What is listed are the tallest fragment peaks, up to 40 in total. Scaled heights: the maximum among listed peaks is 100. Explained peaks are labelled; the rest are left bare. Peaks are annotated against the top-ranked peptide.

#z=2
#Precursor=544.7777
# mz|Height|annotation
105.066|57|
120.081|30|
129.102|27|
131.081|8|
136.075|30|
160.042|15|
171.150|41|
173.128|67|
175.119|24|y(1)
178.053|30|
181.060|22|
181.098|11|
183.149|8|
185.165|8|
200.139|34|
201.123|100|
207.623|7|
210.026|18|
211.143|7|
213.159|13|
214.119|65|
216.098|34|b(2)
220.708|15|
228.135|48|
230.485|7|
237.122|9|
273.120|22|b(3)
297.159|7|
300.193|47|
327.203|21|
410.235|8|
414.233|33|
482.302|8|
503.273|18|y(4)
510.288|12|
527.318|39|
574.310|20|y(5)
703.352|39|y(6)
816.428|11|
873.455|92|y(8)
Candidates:
#1 SQGLEAWAAR | 0.99
Modified residues: none | Chemical formula: C47H73N15O15 | Calculated mass: 1087.5411 Da | Mass error: -0.2 ppm | Bonds covered: 6 of 9 | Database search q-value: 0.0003 | Neutral mass: 1087.541 Da | Order not shown by the fragments: S1-Q2, W7-A9

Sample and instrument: Enzyme used for proteolysis: trypsin. The spectra were recorded on Orbitrap Fusion. Multiply charged fragments may be listed at their singly charged m/z, since the data were charge-deconvoluted.